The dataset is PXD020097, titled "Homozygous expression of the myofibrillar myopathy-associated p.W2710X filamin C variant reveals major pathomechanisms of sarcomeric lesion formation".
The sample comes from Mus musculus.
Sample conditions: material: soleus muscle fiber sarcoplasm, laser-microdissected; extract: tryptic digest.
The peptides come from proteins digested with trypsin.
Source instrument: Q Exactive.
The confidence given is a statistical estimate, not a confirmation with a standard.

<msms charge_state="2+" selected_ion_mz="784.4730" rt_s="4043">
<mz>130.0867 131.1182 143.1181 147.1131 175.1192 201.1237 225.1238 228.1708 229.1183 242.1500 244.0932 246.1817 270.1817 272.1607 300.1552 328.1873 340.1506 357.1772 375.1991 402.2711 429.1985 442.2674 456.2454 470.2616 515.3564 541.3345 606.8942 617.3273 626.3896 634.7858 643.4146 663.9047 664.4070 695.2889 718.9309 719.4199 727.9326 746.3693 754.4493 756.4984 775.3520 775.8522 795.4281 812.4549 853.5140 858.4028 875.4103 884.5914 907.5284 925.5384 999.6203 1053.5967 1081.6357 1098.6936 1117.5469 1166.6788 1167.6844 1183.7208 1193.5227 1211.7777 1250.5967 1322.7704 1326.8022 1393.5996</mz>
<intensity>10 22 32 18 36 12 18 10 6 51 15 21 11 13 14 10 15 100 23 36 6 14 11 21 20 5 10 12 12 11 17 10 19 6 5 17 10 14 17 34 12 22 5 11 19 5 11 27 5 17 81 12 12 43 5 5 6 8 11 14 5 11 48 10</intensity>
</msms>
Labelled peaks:
y1	147.1131
y2	246.1817
y3	402.2711
y4	515.3564
y5	643.4146
y6	756.4984
y7	884.5914
y8	999.6203
y9	1098.6936
y10	1211.7777
y11	1326.8022
y11++	663.9047
y12++	727.9326
b2	242.1500
b3	357.1772
b4	470.2616
b7	812.4549
b8	925.5384
b9	1053.5967
b10	1166.6788
b11	1322.7704
y1-NH3	130.0867
y2-H2O	228.1708
y5-NH3	626.3896
y9-NH3++	541.3345
y12-H2O++	718.9309
y12-NH3++	719.4199
b2-NH3	225.1238
b3-NH3	340.1506
b7-NH3	795.4281
b8-H2O	907.5284
a4	442.2674
internal-DL-CO	201.1237
internal-DL	229.1183
internal-QD	244.0932
internal-LK[Formyl]	270.1817
internal-DLV	328.1873
internal-QDLV	456.2454
b10 isotope	1167.6844
Proposed peptides: {"LQDLVDKLQLK[Formyl]VK": "fairly high"}
Modifications: formylation on K11
Mass error: -1.9 ppm
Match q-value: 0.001